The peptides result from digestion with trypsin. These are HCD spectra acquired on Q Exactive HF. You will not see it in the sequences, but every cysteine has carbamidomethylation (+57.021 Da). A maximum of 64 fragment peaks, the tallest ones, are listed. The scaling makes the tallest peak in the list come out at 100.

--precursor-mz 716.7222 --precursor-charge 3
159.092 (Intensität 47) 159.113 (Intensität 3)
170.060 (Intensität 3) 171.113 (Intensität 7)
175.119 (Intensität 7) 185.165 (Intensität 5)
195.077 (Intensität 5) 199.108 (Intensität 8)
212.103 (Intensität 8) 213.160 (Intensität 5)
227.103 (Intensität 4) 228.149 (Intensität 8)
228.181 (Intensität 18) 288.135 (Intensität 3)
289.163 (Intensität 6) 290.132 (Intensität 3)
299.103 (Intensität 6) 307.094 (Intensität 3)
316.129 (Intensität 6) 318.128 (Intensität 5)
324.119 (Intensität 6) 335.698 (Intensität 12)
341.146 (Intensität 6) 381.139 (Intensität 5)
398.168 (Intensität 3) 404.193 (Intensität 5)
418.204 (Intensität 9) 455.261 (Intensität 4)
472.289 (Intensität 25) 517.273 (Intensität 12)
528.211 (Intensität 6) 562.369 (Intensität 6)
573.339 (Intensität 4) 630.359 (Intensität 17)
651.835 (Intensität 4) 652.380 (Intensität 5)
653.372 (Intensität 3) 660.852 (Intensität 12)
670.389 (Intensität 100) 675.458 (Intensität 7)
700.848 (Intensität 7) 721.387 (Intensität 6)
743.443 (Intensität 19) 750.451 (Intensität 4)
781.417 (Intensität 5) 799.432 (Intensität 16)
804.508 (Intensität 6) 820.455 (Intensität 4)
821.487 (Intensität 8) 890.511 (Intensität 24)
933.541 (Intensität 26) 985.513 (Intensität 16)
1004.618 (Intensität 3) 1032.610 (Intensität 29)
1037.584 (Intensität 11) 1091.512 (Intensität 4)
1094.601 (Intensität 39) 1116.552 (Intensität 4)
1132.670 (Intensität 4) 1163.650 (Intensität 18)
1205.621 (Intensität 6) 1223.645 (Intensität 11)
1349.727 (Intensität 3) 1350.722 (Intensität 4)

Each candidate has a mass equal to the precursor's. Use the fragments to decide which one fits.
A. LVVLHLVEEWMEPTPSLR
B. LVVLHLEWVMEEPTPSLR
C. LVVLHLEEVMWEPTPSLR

C, peptide LVVLHLEEVMWEPTPSLR.

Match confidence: confident, 99%
Annotated peaks: imm W (159.09); internal PT-CO (171.11); y(1) (175.12); a(2) (185.17); internal PT (199.11); b(2) (213.16); internal EP (227.10); internal WE-CO (288.14); internal MW-CO (290.13); internal WE (316.13); internal MW (318.13); y(6)(2+) (335.70); y(4)-NH3 (455.26); y(4) (472.29); b(5) (562.37); y(5) (573.34); y(6)-H2O (652.38); y(6) (670.39); b(6) (675.46); y(7)-H2O (781.42); y(7) (799.43); b(8) (933.54); y(8) (985.51); a(9) (1004.62); b(9) (1032.61); y(9) (1116.55); b(10) (1163.65); b(11) (1349.73); b(11) iso1 (1350.72)